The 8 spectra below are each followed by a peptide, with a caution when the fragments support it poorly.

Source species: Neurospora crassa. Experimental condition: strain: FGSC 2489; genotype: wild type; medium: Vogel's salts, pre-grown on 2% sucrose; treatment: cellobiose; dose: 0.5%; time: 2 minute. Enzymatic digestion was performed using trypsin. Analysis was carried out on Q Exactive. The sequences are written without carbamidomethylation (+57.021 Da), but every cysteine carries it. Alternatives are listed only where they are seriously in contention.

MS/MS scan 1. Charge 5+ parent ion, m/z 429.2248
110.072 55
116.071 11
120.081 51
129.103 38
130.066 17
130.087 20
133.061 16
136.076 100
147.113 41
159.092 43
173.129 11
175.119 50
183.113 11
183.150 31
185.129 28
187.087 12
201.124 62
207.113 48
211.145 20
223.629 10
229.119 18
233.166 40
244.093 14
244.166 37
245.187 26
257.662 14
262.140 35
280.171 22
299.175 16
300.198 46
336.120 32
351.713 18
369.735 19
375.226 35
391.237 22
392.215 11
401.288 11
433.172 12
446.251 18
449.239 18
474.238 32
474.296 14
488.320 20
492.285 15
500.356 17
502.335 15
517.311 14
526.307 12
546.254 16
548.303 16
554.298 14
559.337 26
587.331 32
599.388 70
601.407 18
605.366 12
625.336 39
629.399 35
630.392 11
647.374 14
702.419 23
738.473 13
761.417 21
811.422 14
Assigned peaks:
110.072: immonium H
136.076: immonium Y
175.119: y1
336.120: b3
433.172: b4
449.239: y3
546.254: b5
548.303: y4
647.374: y5
761.417: y6
Hits:
#1 YGDPLLDQLDIHNVVHHR with an M+1 precursor | 90%
Modified residues: none
Bond coverage: 8 of 17
Protein match: Plasma membrane phosphatase required for sodium stress response (NCU08380, V5IR54)
Position in protein: 346-363
Taxon: Neurospora crassa
Measured neutral mass: 2141.088 Da (M+1 peak)

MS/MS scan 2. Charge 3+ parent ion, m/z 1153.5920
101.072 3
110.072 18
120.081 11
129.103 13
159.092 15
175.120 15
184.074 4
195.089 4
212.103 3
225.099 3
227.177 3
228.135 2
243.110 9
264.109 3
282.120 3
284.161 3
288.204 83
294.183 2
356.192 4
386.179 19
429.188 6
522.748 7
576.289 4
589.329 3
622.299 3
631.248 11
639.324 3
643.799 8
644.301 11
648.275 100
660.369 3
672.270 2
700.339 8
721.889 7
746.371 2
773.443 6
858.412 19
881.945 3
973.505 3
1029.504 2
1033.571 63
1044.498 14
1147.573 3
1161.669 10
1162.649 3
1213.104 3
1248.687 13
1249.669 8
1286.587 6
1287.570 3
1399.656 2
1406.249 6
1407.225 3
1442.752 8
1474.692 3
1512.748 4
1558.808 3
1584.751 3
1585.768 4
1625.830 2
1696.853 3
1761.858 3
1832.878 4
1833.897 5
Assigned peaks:
101.072: immonium Q
110.072: immonium H
120.081: immonium F
159.092: immonium W
175.120: y1
195.089: GH internal
225.099: HS internal
227.177: LL internal
243.110: NQ internal
264.109: GHS-H2O internal
282.120: GHS internal
288.204: y2
356.192: NQL internal
386.179: b3
429.188: WNQ internal
522.748: b8++
589.329: y5
631.248: b5-NH3
639.324: PLWNQ internal
643.799: b10++
644.301: b10++ 13C
648.275: b5
660.369: y6
700.339: b11++
721.889: y13++
773.443: y7
858.412: b7
973.505: y18++
1033.571: y9
1044.498: b8
1147.573: precursor-NH3+++
1161.669: y10
1213.104: b21++
1248.687: y11
1286.587: b10
1399.656: b11
1442.752: y13
1512.748: b12
1585.768: b28++
1625.830: b13
1696.853: b14
1761.858: y16
Hits:
#1 RNDFDPLWNQLLIAGFDGHSKPYLASVDLR with an M+1 precursor | 99%
Modified residues: none
Bond coverage: 18 of 29
Protein match: Proteasome subunit beta (pcb-7, Q7S0B8)
Position in protein: 140-169
Taxon: Neurospora crassa
Measured neutral mass: 3457.754 Da (M+1 peak)

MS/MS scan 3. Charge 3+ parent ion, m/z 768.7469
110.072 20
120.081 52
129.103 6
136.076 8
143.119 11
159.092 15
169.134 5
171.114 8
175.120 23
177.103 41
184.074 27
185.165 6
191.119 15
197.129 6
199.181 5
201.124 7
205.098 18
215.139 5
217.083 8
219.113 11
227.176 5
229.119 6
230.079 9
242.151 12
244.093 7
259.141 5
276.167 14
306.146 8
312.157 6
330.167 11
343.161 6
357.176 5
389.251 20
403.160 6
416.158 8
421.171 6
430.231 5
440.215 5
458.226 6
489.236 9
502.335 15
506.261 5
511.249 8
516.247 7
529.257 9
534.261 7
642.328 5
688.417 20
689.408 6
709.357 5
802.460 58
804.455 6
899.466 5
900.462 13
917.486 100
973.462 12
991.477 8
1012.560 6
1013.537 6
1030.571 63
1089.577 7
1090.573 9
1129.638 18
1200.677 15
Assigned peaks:
120.081: immonium F
143.119: GL-CO internal
159.092: immonium W
171.114: GL internal
175.120: y1
177.103: a2
197.129: LT-H2O internal
199.181: LL-CO internal
201.124: DL-CO internal
205.098: b2
215.139: LT internal
217.083: TD internal
227.176: LL internal
229.119: DL internal
230.079: N[Deamidated]N internal
242.151: AGL internal
244.093: DAG internal
259.141: y2-NH3
276.167: y2
306.146: b3
312.157: TDL-H2O internal
330.167: TDL internal
343.161: LN[Deamidated]N internal
357.176: DAGL internal
389.251: y3
403.160: b4-H2O
416.158: N[Deamidated]NW internal
421.171: b4
502.335: y4
506.261: a5
516.247: b5-H2O
534.261: b5
688.417: y5
802.460: y6
900.462: y7-NH3
917.486: y7
973.462: b10-H2O
991.477: b10
1012.560: y8-H2O
1013.537: y8-NH3
1030.571: y8
1129.638: y9
1200.677: y10
Hits:
#1 GFTDLLTDAGLAVLN[Deamidated]NWLLTR | 98%
Modified residues: deamidation on N15
Bond coverage: 15 of 20
Protein match: Elongation factor 1-beta (NCU06035, Q7S4F0)
Position in protein: 2-22
Taxon: Neurospora crassa
Measured neutral mass: 2303.219 Da

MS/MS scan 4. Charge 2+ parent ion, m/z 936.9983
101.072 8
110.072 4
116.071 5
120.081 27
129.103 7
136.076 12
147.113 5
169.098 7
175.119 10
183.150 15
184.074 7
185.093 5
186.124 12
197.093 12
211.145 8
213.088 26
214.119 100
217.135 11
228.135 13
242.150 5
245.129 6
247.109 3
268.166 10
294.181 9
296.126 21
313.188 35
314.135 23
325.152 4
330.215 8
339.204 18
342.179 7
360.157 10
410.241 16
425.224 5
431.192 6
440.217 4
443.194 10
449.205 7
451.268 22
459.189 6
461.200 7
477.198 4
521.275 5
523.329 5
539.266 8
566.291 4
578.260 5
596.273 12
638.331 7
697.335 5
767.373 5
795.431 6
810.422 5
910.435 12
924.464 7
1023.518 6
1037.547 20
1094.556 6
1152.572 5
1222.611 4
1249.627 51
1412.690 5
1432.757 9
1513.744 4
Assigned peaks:
101.072: immonium Q
120.081: immonium F
129.103: y1-H2O
147.113: y1
186.124: a2
197.093: b2-NH3
214.119: b2
294.181: y2
313.188: b3
339.204: QPI internal
342.179: NVQ internal
410.241: PIQA internal
425.224: y3
521.275: b5-NH3
539.266: y4
638.331: y5
767.373: y6
910.435: y7
1023.518: y8
1094.556: y9
1222.611: y10
1432.757: y12
Hits:
#1 VNVQPIQAIE[Methyl]EVNMFK | 85%
Modified residues: methylation on E10
Bond coverage: 13 of 15
Protein match: Nascent polypeptide-associated complex subunit beta (npc-2, Q7SDU4)
Position in protein: 49-64
Taxon: Neurospora crassa
Measured neutral mass: 1871.982 Da

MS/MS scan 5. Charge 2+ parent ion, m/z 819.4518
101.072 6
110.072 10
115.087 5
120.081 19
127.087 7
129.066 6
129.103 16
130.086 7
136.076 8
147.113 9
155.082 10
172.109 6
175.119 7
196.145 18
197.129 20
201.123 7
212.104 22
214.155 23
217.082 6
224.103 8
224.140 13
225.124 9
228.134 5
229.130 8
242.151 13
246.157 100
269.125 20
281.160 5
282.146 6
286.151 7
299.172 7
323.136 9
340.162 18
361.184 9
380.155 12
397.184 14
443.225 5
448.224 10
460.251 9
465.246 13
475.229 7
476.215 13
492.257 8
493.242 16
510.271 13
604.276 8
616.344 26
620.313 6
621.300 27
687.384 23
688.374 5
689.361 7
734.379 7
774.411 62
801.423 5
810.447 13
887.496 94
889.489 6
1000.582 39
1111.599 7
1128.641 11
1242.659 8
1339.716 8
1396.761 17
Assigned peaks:
101.072: a1
127.087: GP-CO internal
129.066: AG internal
155.082: GP internal
172.109: y1-NH3
201.123: LS internal
212.104: PN internal
214.155: a2
224.140: b2-H2O
225.124: b2-NH3
228.134: AGV internal
229.130: y2-NH3
242.151: b2
246.157: y2
269.125: GPN internal
281.160: b3-H2O
282.146: b3-NH3
299.172: b3
340.162: PNQ internal
361.184: y3
397.184: GPNQ internal
443.225: y4-NH3
460.251: y4
492.257: b5-H2O
493.242: b5-NH3
510.271: b5
616.344: y6
620.313: b6-H2O
621.300: b6-NH3
687.384: y7
734.379: b7-NH3
774.411: y8
810.447: precursor-H2O++
887.496: y9
1000.582: y10
1128.641: y11
1396.761: y14
Hits:
#1 QLGPNQILSAGVVDGR[Methyl] | 80%
Measured neutral mass: 1636.889 Da

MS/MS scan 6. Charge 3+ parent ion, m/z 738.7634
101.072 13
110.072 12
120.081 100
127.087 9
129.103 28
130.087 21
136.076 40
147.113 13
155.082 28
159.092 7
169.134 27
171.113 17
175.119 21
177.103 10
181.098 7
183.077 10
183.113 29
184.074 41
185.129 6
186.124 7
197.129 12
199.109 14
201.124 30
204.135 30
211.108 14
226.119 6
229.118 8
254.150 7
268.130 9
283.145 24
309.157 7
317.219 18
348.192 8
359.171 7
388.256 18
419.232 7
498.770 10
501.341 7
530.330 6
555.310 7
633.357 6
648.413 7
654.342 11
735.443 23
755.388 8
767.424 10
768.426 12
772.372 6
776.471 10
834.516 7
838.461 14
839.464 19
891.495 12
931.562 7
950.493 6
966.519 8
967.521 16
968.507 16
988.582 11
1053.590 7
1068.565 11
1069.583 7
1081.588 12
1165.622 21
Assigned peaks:
101.072: immonium Q
120.081: immonium F
129.103: y1-H2O
130.087: y1-NH3
147.113: y1
186.124: y2-H2O
204.135: y2
254.150: VGP internal
317.219: y3
348.192: SFL internal
388.256: y4
419.232: SFLA internal
498.770: b9-H2O++
501.341: y5
555.310: b10-H2O++
633.357: b12-H2O++
648.413: y6
735.443: y7
834.516: y8
931.562: y9
988.582: y10
Hits:
#1 E[Methyl]AGFQTR[Methyl]PVLVGPVSFLALGK | 40%
Measured neutral mass: 2213.268 Da

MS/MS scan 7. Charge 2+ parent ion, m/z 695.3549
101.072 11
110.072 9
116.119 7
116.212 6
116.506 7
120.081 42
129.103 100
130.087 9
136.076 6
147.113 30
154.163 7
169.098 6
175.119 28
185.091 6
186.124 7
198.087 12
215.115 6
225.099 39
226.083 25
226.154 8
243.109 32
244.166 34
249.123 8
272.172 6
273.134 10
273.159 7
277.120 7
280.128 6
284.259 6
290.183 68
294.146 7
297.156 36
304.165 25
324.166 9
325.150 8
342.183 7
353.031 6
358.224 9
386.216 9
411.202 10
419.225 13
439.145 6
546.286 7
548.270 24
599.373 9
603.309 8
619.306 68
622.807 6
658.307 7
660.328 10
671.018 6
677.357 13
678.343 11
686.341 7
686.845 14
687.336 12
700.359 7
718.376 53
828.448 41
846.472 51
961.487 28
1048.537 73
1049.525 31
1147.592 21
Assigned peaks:
101.072: a1
175.119: y1
215.115: a2
225.099: b2-H2O
226.083: b2-NH3
243.109: b2
324.166: b3-H2O
325.150: b3-NH3
342.183: b3
411.202: b4-H2O
419.225: y3
548.270: y4
619.306: y5
622.807: y11-NH3++
686.341: precursor-H2O++
686.845: precursor-NH3++
700.359: y6-H2O
718.376: y6
828.448: y7-H2O
846.472: y7
961.487: y8
1048.537: y9
1147.592: y10
Hits:
#1 QNVSDKVAEE[Methyl]TR | 60%
#2 QNVSDKVAEETR[Methyl] | 10%
The doubt is over which residue is modified.
Measured neutral mass: 1388.695 Da

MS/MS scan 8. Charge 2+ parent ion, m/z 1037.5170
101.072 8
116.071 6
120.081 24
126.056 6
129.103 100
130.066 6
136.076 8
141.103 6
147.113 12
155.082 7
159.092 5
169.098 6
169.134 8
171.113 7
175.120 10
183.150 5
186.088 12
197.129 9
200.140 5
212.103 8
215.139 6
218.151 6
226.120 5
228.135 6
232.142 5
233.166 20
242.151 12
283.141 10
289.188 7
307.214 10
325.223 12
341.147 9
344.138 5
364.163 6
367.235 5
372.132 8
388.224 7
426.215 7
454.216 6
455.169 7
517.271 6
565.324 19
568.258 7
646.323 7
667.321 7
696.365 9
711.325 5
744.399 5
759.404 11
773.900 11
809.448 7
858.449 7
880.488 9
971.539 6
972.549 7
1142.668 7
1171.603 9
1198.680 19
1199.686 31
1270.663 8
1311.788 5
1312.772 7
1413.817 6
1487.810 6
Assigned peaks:
120.081: immonium F
129.103: y1-H2O
147.113: y1
159.092: immonium W
186.088: b2
773.900: y14++
Hits:
#1 ANFPPPPVSTIDWSNVGFK with an M+1 precursor | 25%
#2 ANFPPPPVSTIDWSN[Deamidated]VGFK | 10%
#3 AN[Deamidated]FPPPPVSTIDWSNVGFK | 10%
#4 GATTVSYMVQSYEALRAAR | 5%
Measured neutral mass: 2073.019 Da (M+1 peak)